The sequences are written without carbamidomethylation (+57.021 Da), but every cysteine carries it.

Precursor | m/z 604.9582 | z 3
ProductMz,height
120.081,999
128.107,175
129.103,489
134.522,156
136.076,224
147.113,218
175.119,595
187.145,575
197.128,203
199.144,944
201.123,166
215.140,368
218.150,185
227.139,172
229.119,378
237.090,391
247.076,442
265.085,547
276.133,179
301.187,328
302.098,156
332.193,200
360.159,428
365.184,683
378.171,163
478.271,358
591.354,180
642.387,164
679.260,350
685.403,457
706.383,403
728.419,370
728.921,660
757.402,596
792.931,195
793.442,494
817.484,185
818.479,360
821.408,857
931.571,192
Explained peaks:
147.113	y1+
218.150	y2+
365.184	y3+
478.271	y4+
591.354	y5+
706.383	y6+
821.408	y7+
265.085	b2+
378.171	b3+
679.260	b6+
129.103	y1-H2O+
201.123	y2-NH3+
301.187	y3-CH4SO+
642.387	y6-CH4SO+
247.076	b2-H2O+
360.159	b3-H2O+
237.090	a2+
302.098	internal ADD
ID: M(+31.99)TLADDVTLDDLIM(+15.99)AK
Match confidence: highly likely, 90%
Runners-up: nothing close
Chemical formula: C75H129N17O30S2
Backbone bonds with an ion: 10 of 15
Protein match: 26S proteasome regulatory subunit 4 (PSMC1, P62191)

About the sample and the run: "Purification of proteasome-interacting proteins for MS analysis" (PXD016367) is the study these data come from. Species sampled: Homo sapiens. Experimental condition: strain: HCT116; material: cells; genotype: PSMD6-EGFP-3xFLAG knock-in (homozygous); treatment: formaldehyde cross-linking 0.2%; extract: anti-FLAG pull-down, FLAG peptide elution. The peptides result from digestion with trypsin. Spectra from Q Exactive, fragmentation method HCD.